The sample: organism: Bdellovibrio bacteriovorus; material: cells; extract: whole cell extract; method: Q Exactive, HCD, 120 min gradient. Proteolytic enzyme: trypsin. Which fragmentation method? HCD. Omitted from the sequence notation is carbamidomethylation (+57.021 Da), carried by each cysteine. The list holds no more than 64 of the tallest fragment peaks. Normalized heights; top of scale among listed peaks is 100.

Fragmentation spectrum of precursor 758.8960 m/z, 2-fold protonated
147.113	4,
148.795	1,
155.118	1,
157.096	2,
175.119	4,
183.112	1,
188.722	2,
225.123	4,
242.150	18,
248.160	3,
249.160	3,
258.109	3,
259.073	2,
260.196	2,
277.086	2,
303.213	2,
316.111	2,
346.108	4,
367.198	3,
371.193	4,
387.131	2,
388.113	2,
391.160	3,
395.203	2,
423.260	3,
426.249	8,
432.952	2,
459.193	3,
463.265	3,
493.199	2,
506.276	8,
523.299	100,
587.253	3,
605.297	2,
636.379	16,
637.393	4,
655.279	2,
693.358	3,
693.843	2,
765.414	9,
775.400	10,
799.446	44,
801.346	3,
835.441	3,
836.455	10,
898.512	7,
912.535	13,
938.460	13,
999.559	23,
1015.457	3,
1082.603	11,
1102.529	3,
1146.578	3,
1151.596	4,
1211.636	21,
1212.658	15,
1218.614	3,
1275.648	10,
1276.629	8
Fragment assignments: 175.119 = y1; 225.123 = b2-NH3; 242.150 = b2; 258.109 = internal QE; 259.073 = internal EM[Oxidation]-H2O; 277.086 = internal EM[Oxidation]; 371.193 = b3; 426.249 = y4; 506.276 = y5-NH3; 523.299 = y5; 587.253 = b5-H2O; 636.379 = y6; 693.358 = y12-H2O 2+; 693.843 = y12-NH3 2+; 799.446 = y7; 912.535 = y8; 999.559 = y9; 1082.603 = y10-CH4SO; 1146.578 = y10; 1211.636 = y11-CH4SO; 1275.648 = y11
Best candidate: IQEM[Oxidation]SIYIPPGPR
P(correct): 0.99
Mods: oxidation on M4; Formula: C68H109N17O20S; Theoretical neutral mass: 1515.7756 Da; Bond coverage: 9 of 12; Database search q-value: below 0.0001; Species: Bdellovibrio bacteriovorus